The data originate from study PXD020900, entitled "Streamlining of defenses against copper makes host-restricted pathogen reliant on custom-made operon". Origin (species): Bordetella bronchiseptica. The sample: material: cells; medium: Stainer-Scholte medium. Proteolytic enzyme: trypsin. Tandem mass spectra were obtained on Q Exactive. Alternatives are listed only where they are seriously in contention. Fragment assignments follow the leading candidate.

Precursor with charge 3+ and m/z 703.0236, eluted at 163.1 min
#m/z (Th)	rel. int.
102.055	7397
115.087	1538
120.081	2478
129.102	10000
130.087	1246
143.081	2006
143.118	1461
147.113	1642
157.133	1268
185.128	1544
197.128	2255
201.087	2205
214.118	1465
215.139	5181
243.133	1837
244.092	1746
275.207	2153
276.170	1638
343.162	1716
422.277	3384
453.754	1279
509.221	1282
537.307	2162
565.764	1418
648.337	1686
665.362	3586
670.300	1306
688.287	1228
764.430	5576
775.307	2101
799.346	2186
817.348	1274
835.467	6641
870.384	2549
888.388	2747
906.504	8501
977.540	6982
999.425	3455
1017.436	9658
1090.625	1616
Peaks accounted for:
ion	m/z
y1 +K	147.11
y2 +K	275.21
y3 +F	422.28
y4 +D	537.31
y5 +Q	665.36
y6 +V	764.43
y7 +A	835.47
y8 +A	906.50
y8^2	453.75
y9 +A	977.54
y10 +L	1090.63
b2 +EL	243.13
b8	888.39
b9 +E	1017.44
b9^2	509.22
b10^2 +L	565.76
y1-H2O	129.10
y1-NH3	130.09
y5-NH3	648.34
b6-H2O	670.30
b7-H2O	799.35
b8-H2O	870.38
b9-H2O	999.43
a1	102.06
a2	215.14
int. AA-CO	115.09
int. AA	143.08
int. LA-CO	157.13
int. LA	185.13
int. EA	201.09
int. AAA	214.12
int. QD	244.09
int. FK	276.17
int. VQD	343.16
immonium F	120.08
Plausible peptides:
  ELSKDDEAELAAAVQDFKK | secure
PTMs: none; Chemical formula: C91H147N23O34; Error: +0.4 ppm; Matched intensity: 93%; Organism: Bordetella bronchiseptica; Neutral mass: 2106.049 Da; Order not shown by the fragments: E1-L2, S3-A8